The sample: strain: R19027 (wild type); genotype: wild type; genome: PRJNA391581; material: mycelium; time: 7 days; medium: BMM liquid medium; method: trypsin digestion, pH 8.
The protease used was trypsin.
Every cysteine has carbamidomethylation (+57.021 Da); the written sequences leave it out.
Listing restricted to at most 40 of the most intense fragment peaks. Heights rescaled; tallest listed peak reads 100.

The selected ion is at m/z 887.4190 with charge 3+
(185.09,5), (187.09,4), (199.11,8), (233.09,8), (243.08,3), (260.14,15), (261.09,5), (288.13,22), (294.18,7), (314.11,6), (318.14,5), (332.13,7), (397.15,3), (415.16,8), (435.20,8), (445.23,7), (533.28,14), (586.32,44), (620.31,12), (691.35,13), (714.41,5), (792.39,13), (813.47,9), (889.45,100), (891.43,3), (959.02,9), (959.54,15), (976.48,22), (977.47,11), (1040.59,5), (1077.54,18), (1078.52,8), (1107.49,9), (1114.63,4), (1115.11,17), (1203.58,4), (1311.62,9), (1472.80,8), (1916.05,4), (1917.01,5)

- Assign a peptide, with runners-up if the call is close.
  TWFLDDLTDIESFTSPTASPNFR
P(correct): 99%
Lower-ranked matches: none

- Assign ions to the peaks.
    185.09 SP internal
  199.11 PT internal
  260.14 a2
  288.13 b2
  435.20 b3
  445.23 y8²⁺
  533.28 y4
  620.31 y5
  691.35 y6
  792.39 y7
  889.45 y8
  891.43 b7
  976.48 y9
  1077.54 y10
  1107.49 b9
  1311.62 y12

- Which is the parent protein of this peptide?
  Exocyst complex component Sec3 PIP2-binding N-terminal domain-containing protein (SMACR_00690, A0A8S8ZXZ4), residues 96 to 118.

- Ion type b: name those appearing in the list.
  b2, b3, b7 and b9.

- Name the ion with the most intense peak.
  The ion observed at m/z 889.45 is y8. It represents the last 8 residues (PTASPNFR), charge 1+.

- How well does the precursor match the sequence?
  Error in ppm: -3.4 (calculated m/z 887.4220).